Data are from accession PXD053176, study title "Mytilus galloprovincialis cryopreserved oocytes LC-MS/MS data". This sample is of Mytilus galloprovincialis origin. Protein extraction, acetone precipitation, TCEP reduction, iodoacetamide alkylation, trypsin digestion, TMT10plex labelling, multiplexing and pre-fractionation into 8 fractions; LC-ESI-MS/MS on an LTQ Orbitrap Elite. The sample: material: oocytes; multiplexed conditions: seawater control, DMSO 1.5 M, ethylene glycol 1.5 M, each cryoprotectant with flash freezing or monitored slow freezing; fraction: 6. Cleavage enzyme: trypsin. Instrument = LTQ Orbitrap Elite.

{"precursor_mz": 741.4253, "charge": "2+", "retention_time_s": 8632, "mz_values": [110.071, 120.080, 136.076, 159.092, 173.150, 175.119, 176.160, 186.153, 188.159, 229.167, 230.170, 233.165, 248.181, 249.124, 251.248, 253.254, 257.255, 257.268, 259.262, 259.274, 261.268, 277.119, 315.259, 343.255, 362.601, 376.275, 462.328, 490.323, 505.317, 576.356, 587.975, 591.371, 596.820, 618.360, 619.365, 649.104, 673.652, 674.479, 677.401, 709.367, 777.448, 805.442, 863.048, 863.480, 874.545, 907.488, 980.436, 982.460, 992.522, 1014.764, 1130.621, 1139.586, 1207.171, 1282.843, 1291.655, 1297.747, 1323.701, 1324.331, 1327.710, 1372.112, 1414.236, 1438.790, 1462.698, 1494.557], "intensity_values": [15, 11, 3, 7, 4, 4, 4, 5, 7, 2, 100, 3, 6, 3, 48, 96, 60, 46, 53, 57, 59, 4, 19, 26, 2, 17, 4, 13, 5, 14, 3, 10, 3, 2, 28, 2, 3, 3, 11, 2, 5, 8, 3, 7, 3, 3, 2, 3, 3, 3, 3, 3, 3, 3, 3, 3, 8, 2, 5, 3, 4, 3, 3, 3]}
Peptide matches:
* (+229.16)-LFEWTAEK(+229.16) (very strong, 99%)
Mods: a TMT 6/10/11-plex tag on the N-terminus and a TMT 6/10/11-plex tag on K8
Molecular formula: C65[13C]8H110N12[15N]2O18
Precursor mass error: +1.9 ppm
Backbone bonds with an ion: 7 of 7
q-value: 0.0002
Neutral mass: 1480.836 Da
Fragment assignments: imm. F (120.080), imm. W (159.092), whole tag (230.170), a_1 (315.259), b_1 (343.255), y_1 (376.275), a_2 (462.328), b_2 (490.323), y_2 (505.317), y_3 (576.356), a_3 (591.371), b_3 (619.365), y_4 (677.401), a_4 (777.448), b_4 (805.442), y_5 (863.480), y_6 (992.522), y_7 (1139.586)